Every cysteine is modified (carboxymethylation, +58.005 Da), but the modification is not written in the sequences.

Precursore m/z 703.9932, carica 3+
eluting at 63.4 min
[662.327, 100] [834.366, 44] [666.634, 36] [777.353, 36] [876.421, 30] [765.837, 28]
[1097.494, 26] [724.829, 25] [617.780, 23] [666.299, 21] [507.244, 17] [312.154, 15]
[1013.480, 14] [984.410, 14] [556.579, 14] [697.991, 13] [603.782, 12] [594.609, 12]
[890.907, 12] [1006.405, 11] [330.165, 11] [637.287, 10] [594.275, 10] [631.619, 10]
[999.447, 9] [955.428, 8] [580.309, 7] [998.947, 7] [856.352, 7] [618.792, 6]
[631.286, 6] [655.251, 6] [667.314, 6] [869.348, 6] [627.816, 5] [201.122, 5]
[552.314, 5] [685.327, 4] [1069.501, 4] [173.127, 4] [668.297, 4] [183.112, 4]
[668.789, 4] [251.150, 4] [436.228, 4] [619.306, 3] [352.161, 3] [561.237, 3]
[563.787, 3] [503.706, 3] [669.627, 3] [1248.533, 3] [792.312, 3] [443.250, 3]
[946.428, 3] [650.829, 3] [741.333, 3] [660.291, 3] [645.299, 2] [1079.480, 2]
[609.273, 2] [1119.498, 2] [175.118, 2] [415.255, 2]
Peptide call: LSELHCDQLHVDPENFR
P(correct): 0.99
PTMs: only the fixed ones
Chemical formula: C90H136N26O31S
Monoisotopic mass: 2108.9586 Da
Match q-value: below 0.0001
Residues whose order the peaks leave open: P13-E14, N15-F16
Matched peaks: 662.327: y5+; 834.366: y13++; 666.634: y16+++ iso1; 777.353: y6+; 876.421: y7+; 765.837: y12++; 1097.494: b9+; 724.829: b12++; 617.780: b10++; 666.299: y16+++; 507.244: y8++; 312.154: b3-H2O+; 1013.480: y8+; 984.410: b8+; 697.991: precursor-H2O+++; 594.609: y14+++ iso1; 890.907: y14++; 330.165: b3+; 637.287: y15+++; 594.275: y14+++; 999.447: y16++ iso1; 955.428: y15++; 580.309: b5+; 998.947: y16++; 856.352: b7+; 667.314: b11++; 627.816: y10++; 201.122: b2+; 552.314: a5+; 685.327: y11++; 1069.501: a9+; 173.127: a2+; 183.112: b2-H2O+; 251.150: int LH; 436.228: y3+; 619.306: y10-NH3++; 352.161: int HVD; 563.787: y9++; 443.250: b4+; 946.428: y15-H2O++; 645.299: y5-NH3+; 1079.480: b9-H2O+; 175.118: y1+; 415.255: a4+

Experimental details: The origin of the sample is Sus scrofa. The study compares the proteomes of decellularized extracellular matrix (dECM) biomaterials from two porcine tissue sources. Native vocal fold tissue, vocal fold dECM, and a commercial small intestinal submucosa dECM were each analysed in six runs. Experimental condition: material: vocal fold; treatment: native (not decellularized). Digestion enzyme: trypsin. MS/MS acquired on Orbitrap Fusion.